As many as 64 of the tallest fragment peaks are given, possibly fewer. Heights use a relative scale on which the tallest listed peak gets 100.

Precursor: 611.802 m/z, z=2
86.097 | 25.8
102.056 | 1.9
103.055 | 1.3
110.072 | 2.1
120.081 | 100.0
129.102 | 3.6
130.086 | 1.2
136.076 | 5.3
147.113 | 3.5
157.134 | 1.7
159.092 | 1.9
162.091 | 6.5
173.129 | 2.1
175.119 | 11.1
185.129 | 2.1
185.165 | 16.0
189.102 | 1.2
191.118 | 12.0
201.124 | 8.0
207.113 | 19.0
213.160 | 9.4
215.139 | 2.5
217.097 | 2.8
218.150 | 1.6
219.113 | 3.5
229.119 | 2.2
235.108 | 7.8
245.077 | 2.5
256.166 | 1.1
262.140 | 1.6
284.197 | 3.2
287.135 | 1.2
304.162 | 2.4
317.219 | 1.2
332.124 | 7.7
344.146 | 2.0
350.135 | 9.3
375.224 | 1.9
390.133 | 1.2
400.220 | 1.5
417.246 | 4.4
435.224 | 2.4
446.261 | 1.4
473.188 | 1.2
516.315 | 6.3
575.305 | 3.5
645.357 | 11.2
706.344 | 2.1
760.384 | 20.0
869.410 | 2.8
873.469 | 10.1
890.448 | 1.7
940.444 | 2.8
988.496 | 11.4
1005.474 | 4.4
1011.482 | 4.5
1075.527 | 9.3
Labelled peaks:
ion	m/z
y1	175.119
y2	304.162
y3	417.246
y4	516.315
y5	645.357
y6	760.384
y7	873.469
y8	988.496
y9	1075.527
b2	235.108
b3	350.135
y2-NH3	287.135
y3-NH3	400.220
b2-H2O	217.097
b3-H2O	332.124
a2	207.113
int. DI-CO	201.124
int. DI	229.119
int. DE	245.077
int. DID	344.146
int. DIDE	473.188
L/I immonium	86.097
E immonium	102.056
F immonium	120.081
Candidate sequences:
1. FSDIDEVIER - 0.99
Calculated mass: 1221.5877 Da; Bonds covered: 9 of 9; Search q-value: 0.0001; Order taken from the database: none
Looks chimeric with: VLAAYMEEVAK/2 at m/z 612.32, with y1 147.113, b2 213.160, y2 218.150, b3 284.197, y3 317.219, y4 446.261, y5 575.305, y6 706.344, y7 869.410, y8 940.444, y9 1011.482

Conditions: Digest: trypsin. Instrument used: Q Exactive.